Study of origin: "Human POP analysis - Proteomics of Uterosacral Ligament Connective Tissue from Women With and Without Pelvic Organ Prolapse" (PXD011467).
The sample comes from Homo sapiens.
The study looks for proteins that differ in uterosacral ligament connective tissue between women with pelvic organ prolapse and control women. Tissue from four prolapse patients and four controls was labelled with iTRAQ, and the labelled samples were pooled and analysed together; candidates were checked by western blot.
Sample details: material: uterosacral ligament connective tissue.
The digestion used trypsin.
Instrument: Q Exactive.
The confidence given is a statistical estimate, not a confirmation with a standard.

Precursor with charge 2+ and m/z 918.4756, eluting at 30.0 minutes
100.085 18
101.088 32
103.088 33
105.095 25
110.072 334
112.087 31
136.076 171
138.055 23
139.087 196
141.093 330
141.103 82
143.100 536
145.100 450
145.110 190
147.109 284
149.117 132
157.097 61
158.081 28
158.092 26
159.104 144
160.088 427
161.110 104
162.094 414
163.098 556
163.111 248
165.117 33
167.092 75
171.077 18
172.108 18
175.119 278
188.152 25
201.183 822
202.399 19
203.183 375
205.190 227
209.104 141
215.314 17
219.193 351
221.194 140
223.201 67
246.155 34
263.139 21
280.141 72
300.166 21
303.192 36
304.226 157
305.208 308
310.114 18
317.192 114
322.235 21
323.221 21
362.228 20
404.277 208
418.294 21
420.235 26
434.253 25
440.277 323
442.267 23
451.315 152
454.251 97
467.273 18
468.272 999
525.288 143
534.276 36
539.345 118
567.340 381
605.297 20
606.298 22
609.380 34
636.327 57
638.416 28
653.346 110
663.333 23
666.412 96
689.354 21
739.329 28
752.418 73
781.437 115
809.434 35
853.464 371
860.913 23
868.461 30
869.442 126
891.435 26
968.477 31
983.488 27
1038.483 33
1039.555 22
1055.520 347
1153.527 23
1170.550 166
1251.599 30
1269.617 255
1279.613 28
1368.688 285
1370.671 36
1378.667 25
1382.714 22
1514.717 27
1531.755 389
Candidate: [+304.2054]-YVVDSDTVQAHAAR (near certain)
PTMs: an iTRAQ 8-plex tag on the N-terminus
Formula: C72[13C]7H126N23[15N]O26
Error: -6.2 ppm
Share of listed intensity explained: 38%
Bond coverage: 13 of 13
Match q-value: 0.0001
Taxon: Homo sapiens
Precursor neutral mass: 1834.937 Da
Residues the ladder does not order: none
Ion assignments: y1 175.119, y2 246.155, y3 317.192, y4 454.251, y5 525.288, y6 653.346, y7 752.418, y8 853.464, y9 968.477, y10 1055.520, y11 1170.550, y12 1269.617, y13 1368.688, b1 468.272, b2 567.340, b3 666.412, b4 781.437, b5 868.461, b6 983.488, b10 1382.714, y1-NH3 158.092, y3-NH3 300.166, y6-NH3 636.327, y10-NH3 1038.483, y11-NH3 1153.527, y12-H2O 1251.599, a1 440.277, a2 539.345, a3 638.416, int(AHA) 280.141, immonium H 110.072, immonium R-NH3 112.087, immonium Y 136.076